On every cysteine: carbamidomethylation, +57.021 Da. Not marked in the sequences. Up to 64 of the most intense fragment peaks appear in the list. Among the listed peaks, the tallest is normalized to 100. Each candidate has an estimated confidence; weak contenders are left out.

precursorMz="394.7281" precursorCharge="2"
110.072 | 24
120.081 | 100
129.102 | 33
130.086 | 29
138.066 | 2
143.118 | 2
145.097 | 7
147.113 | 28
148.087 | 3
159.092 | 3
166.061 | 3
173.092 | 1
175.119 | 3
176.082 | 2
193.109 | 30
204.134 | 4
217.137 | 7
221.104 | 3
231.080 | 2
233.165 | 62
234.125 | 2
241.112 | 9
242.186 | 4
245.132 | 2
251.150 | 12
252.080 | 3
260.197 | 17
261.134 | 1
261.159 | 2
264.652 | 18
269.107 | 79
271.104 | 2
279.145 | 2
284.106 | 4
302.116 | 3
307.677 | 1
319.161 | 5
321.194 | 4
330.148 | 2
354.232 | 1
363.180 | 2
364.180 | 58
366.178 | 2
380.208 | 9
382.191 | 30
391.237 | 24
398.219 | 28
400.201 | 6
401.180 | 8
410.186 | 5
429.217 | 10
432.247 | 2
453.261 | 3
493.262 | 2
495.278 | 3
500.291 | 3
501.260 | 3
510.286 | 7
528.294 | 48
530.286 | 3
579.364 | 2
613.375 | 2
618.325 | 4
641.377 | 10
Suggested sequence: FIHMLK
Assignment confidence: confident, 98%
Modifications: none | Calculated monoisotopic mass: 787.4415 Da | Share of listed intensity explained: 74% | Measured neutral mass: 787.442 Da | Order not shown by the fragments: none
Annotated peaks: immonium H at 110.07, immonium F at 120.08, y1-H2O at 129.10, y1-NH3 at 130.09, y1 at 147.11, int(ML-CO) at 217.14, a2 at 233.17, int(HM-CO) at 241.11, y2-H2O at 242.19, int(ML) at 245.13, int(IH) at 251.15, y2 at 260.20, b2 at 261.16, y4++ at 264.65, int(HM) at 269.11, y5++ at 321.19, b3-H2O at 380.21, int(IHM) at 382.19, y3 at 391.24, b3 at 398.22, int(IHML) at 495.28, y4-H2O at 510.29, y4 at 528.29, y5 at 641.38

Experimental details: The sample derives from Homo sapiens. Digestion protease: trypsin. Spectra were acquired by HCD fragmentation.